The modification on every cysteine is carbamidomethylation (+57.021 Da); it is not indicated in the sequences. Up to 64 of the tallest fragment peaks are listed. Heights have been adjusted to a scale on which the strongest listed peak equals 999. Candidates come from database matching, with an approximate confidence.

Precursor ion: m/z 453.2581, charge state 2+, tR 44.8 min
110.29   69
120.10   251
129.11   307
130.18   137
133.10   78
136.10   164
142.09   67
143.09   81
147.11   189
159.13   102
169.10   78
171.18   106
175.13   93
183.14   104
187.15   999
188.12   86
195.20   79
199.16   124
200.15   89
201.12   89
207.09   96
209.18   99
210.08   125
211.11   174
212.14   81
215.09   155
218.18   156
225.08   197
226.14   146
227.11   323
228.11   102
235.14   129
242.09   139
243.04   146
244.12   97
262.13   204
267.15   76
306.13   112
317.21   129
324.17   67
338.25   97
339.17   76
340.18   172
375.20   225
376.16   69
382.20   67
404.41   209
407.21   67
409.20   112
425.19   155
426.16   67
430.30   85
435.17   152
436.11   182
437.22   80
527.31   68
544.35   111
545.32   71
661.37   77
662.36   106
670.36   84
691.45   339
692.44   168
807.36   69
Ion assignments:
147.11: y1 +K
218.18: y2 +A
317.21: y3 +V
430.30: y4 +L
544.35: y5 +N
691.45: y6 +F
215.09: b2 +DV
129.11: y1-18
201.12: y2-17
527.31: y5-17
670.36: b6-18
187.15: a2
120.10: imm F
692.44: y6 iso1
Proposed sequence: DVFNLVAK
How sure: confident
Alternative assignments: nothing close
Elemental formula: C42H68N10O12 | Theoretical neutral mass: 904.5018 Da | Matched intensity: 35% | Backbone bonds with an ion: 6 of 7 | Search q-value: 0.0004 | Protein match: Protocadherin Fat 2 (FAT2, Q9NYQ8) | Organism: Homo sapiens | Residues the ladder does not order: D1-V2

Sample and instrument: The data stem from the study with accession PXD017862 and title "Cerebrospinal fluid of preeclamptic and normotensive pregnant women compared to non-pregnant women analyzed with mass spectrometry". The sample comes from Homo sapiens. Recorded for this sample: material: cerebrospinal fluid; clinical group: preeclampsia. Proteins were cut into peptides with trypsin. MS used: Orbitrap Fusion Lumos. Low-resolution MS/MS; allow 0.5 m/z on fragment masses.